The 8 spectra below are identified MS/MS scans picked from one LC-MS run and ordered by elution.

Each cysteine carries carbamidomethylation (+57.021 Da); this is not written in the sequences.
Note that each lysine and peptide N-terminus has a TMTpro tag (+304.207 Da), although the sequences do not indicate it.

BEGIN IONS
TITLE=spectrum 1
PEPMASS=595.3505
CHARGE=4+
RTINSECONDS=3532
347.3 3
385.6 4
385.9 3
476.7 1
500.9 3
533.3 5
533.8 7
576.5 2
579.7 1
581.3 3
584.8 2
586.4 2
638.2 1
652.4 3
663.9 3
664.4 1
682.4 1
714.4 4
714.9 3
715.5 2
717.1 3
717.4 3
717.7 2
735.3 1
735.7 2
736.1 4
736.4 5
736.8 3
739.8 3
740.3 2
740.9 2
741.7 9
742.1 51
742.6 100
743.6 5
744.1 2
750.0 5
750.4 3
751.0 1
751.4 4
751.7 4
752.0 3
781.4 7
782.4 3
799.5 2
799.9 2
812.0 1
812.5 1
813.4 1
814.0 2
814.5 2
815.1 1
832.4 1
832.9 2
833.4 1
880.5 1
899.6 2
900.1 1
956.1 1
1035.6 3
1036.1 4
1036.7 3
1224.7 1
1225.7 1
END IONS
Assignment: YLAEVATGDDKKR
Probability: 90%
Lower-ranked matches: nothing close
Mass error: -2.4 ppm
Matched intensity: 11%
From protein: 14-3-3 protein sigma (SFN, G7MHX1)
Taxon: Macaca mulatta
Peaks accounted for: 663.9 y6++, 714.4 y7++, 750.0 y8++, 581.3 b2, 652.4 b3, 781.4 b4, 741.7 y8-NH3++, 782.4 b4 isotope

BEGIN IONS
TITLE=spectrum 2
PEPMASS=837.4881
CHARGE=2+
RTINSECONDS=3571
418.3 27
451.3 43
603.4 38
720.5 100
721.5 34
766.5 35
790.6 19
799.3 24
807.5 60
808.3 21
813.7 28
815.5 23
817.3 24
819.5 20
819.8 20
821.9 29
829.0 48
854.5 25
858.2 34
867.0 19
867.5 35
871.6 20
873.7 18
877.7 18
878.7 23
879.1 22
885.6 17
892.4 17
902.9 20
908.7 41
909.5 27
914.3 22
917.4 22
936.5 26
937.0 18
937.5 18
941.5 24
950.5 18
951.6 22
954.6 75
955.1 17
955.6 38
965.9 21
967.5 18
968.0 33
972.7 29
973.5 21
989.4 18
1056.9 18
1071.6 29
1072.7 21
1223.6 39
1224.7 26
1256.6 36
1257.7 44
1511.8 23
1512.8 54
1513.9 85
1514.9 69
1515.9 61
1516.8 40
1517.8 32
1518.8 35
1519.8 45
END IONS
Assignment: LGQYTSPTAK
Probability: 99%
Lower-ranked matches: nothing close
Mass error: -1.7 ppm
Matched intensity: 35%
From protein: Uncharacterized protein (LOC723314, H9H2P7)
Taxon: Macaca mulatta
Peaks accounted for: 451.3 y1, 720.5 y4, 807.5 y5, 908.7 y6, 1071.6 y7, 1256.6 y9, 418.3 b1, 603.4 b3, 766.5 b4, 867.5 b5, 954.6 b6, 1223.6 b9, 936.5 b6-H2O, 721.5 y4 isotope, 808.3 y5 isotope, 909.5 y6 isotope, 1072.7 y7 isotope, 1224.7 b9 isotope

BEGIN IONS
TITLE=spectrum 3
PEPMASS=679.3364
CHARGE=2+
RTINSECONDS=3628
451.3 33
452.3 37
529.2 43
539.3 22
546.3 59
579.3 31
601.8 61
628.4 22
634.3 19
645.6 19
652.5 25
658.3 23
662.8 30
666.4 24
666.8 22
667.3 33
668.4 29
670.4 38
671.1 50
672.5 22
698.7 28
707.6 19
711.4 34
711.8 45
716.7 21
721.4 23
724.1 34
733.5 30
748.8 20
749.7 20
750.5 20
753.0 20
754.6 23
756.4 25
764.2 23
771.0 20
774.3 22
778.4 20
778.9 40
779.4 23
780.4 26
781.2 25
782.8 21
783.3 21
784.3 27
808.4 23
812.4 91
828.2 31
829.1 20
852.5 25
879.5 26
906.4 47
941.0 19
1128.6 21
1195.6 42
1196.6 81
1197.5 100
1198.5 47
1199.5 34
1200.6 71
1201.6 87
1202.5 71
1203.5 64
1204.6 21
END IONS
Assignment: FSLCPGGCR
Probability: 90%
Lower-ranked matches: nothing close
Mass error: -1.5 ppm
Matched intensity: 15%
Peaks accounted for: 546.3 y5, 906.4 y8, 452.3 b1, 539.3 b2, 652.5 b3, 812.4 b4, 634.3 b3-H2O, 670.4 precursor-H2O++

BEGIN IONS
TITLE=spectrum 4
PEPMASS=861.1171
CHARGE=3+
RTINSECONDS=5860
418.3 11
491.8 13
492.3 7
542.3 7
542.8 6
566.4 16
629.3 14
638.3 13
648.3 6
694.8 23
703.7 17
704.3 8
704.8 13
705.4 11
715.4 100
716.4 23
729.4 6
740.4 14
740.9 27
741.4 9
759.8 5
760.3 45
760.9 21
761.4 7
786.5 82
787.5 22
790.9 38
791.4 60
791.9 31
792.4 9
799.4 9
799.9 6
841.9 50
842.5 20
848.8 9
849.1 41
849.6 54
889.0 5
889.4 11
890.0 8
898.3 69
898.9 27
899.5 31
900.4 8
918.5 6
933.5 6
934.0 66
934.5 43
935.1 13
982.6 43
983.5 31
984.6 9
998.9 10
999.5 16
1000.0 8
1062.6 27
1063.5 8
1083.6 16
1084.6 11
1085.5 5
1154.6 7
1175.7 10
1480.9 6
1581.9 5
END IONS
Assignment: LPQGCGEQTMIYLAPTLAASR
Probability: 90%
Lower-ranked matches: nothing close
Mass error: -2.7 ppm
Matched intensity: 46%
Peaks accounted for: 715.4 y7, 786.5 y8, 1062.6 y10, 1175.7 y11, 418.3 b1, 638.3 b9++, 703.7 b10++, 760.3 b11++, 841.9 b12++, 898.3 b13++, 934.0 b14++, 982.6 b15++, 694.8 b10-H2O++, 889.4 b13-H2O++ or a6, 716.4 y7 isotope, 787.5 y8 isotope, 1063.5 y10 isotope

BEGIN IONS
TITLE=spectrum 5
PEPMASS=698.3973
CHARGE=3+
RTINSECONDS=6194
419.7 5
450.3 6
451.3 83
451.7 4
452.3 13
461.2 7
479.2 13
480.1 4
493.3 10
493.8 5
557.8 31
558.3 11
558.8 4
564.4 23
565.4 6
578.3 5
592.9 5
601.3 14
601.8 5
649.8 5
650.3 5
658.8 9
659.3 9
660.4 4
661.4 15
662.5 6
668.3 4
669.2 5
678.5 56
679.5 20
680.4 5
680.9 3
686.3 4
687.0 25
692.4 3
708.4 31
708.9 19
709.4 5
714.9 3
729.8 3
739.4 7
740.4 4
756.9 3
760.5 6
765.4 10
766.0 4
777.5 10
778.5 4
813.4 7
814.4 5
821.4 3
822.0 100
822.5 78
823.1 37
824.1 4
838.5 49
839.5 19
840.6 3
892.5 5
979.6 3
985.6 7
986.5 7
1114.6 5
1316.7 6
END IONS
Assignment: SIYAVFESDVNLK
Probability: 99%
Lower-ranked matches: nothing close
Mass error: -0.0 ppm
Matched intensity: 62%
Peaks accounted for: 451.3 y1, 564.4 y2, 678.5 y3, 777.5 y4, 892.5 y5, 979.6 y6, 668.3 b3, 739.4 b4, 838.5 b5, 985.6 b6, 493.3 b6++, 1114.6 b7, 557.8 b7++, 601.3 b8++, 1316.7 b9, 658.8 b9++, 708.4 b10++, 765.4 b11++, 822.0 b12++, 661.4 y3-NH3, 760.5 y4-NH3, 649.8 b9-H2O++, 565.4 y2 isotope, 662.5 y3-NH3 isotope, 679.5 y3 isotope, 740.4 b4 isotope, 778.5 y4 isotope, 839.5 b5 isotope

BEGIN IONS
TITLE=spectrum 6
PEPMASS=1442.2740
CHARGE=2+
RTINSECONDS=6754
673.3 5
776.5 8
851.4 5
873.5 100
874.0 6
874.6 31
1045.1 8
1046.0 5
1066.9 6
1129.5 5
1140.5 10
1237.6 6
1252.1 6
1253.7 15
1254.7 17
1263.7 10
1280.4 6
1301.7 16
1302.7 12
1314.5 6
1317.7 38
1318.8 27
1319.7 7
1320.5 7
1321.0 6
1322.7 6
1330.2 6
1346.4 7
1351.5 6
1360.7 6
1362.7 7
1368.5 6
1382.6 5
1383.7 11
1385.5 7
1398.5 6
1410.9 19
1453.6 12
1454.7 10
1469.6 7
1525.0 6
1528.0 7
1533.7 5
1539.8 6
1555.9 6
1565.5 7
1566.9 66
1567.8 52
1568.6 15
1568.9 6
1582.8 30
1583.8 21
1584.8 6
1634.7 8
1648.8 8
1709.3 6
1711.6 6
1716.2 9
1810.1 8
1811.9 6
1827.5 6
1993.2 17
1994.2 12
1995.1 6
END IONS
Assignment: GTEAAGAMFLEAIPM[Oxidation]SIPPEVK
Probability: 90%
Lower-ranked matches: nothing close
Mass error: -2.9 ppm
Matched intensity: 46%
Peaks accounted for: 776.5 y4, 873.5 y5, 1317.7 y9, 1140.5 b9, 1253.7 b10, 1382.6 b11, 1453.6 b12, 1566.9 b13, 1993.2 b17-H2O, 1318.8 y9 isotope, 1454.7 b12 isotope, 1567.8 b13 isotope, 1994.2 b17-H2O isotope

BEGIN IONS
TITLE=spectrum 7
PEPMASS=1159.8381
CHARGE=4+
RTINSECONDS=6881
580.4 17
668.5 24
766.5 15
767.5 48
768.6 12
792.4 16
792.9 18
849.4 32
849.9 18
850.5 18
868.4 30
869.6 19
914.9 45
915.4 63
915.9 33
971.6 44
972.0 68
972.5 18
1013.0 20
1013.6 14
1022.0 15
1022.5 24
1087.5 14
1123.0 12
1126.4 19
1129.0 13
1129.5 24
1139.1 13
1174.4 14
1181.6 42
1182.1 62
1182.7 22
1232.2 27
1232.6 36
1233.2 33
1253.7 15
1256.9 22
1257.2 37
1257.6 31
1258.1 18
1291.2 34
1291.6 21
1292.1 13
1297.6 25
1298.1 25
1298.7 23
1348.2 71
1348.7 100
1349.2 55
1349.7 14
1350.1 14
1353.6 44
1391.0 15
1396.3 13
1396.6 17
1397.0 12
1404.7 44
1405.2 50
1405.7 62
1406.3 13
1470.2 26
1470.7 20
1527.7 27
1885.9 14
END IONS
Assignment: HLIVTPSGCGEQNMITMTPTVIAVHYLDETEQWEK
Probability: 90%
Lower-ranked matches: nothing close
Mass error: -1.6 ppm
Matched intensity: 41%
Peaks accounted for: 580.4 y2, 766.5 y3, 1253.7 y7, 1182.1 y17++, 1232.2 y18++, 1297.6 y19++, 1348.2 y20++, 1405.2 y21++, 1470.2 y22++, 1527.7 y23++, 1257.2 y30+++, 668.5 b3, 767.5 b4, 868.4 b5, 792.9 b12++, 849.4 b13++, 915.4 b14++, 971.6 b15++, 1022.5 b16++, 1087.5 b17++, 1291.2 b32+++, 1129.0 b18-H2O++ or b28+++, 768.6 b4 isotope, 869.6 b5 isotope

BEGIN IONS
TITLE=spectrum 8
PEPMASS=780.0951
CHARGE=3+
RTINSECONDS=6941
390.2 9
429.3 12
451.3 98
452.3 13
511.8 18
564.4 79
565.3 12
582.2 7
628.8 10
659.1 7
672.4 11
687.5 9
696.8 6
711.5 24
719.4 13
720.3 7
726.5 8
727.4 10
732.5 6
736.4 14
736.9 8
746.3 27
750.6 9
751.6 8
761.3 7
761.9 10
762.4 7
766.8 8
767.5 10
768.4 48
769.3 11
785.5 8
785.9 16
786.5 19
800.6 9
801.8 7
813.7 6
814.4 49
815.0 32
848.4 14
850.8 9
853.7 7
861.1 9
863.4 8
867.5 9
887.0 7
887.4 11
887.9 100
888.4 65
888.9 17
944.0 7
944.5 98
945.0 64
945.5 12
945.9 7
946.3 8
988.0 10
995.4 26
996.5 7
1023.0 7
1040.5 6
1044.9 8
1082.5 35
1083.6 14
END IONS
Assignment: EWVEFSPYEVGFLK
Probability: 90%
Lower-ranked matches: nothing close
Mass error: +4.0 ppm
Matched intensity: 57%
Peaks accounted for: 451.3 y1, 564.4 y2, 711.5 y3, 768.4 y4, 867.5 y5, 628.8 y8++, 719.4 b3, 848.4 b4, 995.4 b5, 1082.5 b6, 736.4 b9++, 785.9 b10++, 814.4 b11++, 887.9 b12++, 944.5 b13++, 944.0 y13-H2O++, 727.4 b9-H2O++, 452.3 y1 isotope, 565.3 y2 isotope, 720.3 b3 isotope, 769.3 y4 isotope, 1083.6 b6 isotope

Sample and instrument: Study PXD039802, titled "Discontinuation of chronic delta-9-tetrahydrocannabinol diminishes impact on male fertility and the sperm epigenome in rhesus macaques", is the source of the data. Species of origin: Macaca mulatta. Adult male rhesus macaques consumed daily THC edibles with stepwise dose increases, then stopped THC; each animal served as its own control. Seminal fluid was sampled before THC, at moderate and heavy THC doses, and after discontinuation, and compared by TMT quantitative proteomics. The sample: run type: fraction series; material: seminal fluid; mixed conditions: pre-THC, moderate THC, heavy THC and post-discontinuation samples plus pooled reference. Protein digestion was performed with trypsin. Instrument: Orbitrap Fusion. The fragment scans are low resolution (about ±0.5 m/z).